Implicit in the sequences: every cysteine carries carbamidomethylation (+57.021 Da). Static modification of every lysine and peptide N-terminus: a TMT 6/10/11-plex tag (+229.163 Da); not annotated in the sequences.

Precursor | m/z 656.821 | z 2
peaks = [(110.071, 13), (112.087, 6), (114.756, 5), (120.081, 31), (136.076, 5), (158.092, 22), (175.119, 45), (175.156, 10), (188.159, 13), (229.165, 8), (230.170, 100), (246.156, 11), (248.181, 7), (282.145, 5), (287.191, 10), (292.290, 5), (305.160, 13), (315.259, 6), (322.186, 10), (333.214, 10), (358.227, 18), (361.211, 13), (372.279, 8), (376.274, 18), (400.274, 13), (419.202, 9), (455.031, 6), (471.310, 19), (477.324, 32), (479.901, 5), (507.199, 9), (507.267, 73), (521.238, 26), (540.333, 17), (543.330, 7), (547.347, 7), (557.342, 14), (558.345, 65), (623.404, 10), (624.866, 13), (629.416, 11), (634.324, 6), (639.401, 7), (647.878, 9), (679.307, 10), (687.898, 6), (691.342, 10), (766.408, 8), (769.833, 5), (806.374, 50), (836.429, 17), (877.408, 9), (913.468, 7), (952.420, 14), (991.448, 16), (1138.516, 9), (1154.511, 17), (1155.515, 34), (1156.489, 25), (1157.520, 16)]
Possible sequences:
  MCIGDANFR (confidence 99%)
Chemical formula: C52[13C]4H90N15[15N]O16S2; Theoretical neutral mass: 1311.6267 Da; Bonds covered: 8 of 8; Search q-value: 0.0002; Source protein: GEM interacting protein (GMIP, A0A3Q2U6L6); Residues whose order the peaks leave open: none
Labelled peaks:
immonium R-NH3: 112.087
immonium F: 120.081
y1-NH3: 158.092
y1: 175.119
cleaved tag: 230.170
y2-NH3: 305.160
y2: 322.186
a1: 333.214
b1: 361.211
y3-NH3: 419.202
y4: 507.267
b2: 521.238
b3: 634.324
y6: 679.307
b4: 691.342
b5: 806.374
b6: 877.408
y8: 952.420
b7: 991.448
b8: 1138.516

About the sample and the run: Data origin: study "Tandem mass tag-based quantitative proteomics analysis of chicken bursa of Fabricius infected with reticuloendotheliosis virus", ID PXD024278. The sample derives from Gallus gallus. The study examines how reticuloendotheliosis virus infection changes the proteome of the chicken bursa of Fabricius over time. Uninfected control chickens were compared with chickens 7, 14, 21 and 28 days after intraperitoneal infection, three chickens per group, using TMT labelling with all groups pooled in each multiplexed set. Recorded for this sample: strain: specific-pathogen-free chicken; material: bursa of Fabricius; fraction: 5. enzyme=trypsin. Spectra were recorded on Q Exactive Plus using HCD fragmentation.